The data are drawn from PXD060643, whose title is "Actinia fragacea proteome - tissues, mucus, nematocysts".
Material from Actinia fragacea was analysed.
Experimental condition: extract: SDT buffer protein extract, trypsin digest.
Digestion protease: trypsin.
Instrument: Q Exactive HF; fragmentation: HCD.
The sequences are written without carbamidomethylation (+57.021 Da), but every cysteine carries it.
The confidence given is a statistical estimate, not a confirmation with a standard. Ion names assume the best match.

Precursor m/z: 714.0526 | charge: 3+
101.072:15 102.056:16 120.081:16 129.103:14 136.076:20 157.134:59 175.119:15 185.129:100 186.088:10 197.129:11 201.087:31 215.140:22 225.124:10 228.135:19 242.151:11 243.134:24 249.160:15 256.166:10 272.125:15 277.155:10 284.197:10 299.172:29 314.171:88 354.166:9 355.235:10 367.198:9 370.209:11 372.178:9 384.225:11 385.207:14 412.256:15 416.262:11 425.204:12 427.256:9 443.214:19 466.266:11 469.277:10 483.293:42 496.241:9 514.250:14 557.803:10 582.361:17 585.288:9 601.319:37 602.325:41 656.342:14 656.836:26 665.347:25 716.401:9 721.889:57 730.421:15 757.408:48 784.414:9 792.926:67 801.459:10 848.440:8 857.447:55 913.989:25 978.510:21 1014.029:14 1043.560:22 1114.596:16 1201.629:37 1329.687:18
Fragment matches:
- 185.129: b2
- 314.171: b3
- 792.926: y15^2
- 157.134: a2
- 721.889: y13^2
- 857.447: y16^2
- 757.408: y14^2
- 602.325: y5
- 601.319: y11^2
- 1201.629: y11
- 201.087: AE internal
- 656.836: y12-NH3^2
- 665.347: y12^2
- 913.989: y17^2
- 243.134: EL internal
- 1043.560: y9
- 215.140: EL-CO internal
- 978.510: y18^2
- 443.214: AELE internal
- 1329.687: y12
- 1114.596: y10
- 102.056: imm E
- 175.119: y1
- 272.125: EAA internal
- 730.421: y6
- 101.072: imm Q
- 385.207: LEAA internal
- 656.342: y12-H2O^2
- 1014.029: y19^2
- 416.262: y3
- 242.151: LQ internal
- 384.225: AALQ internal
- 225.124: EL-H2O internal
- 557.803: y10^2
- 186.088: NA internal
- 256.166: AAL internal
- 801.459: y7
- 784.414: y15-NH3^2
- 354.166: ELE-H2O internal
- 427.256: b4
- 372.178: ELE internal
- 848.440: y16-H2O^2
Best candidate: IAELEAALQSAQNAKGELQR (almost certain)
Elemental formula: C90H154N28O32; Explained intensity: 77%; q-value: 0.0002; Protein: Major antigen-like (LOC116302485, A0A6P8ILG1); Position in protein: 2206-2225; Measured neutral mass: 2139.136 Da; Order not fixed by the main ion series: Q12-N13, G16-E17, L18-Q19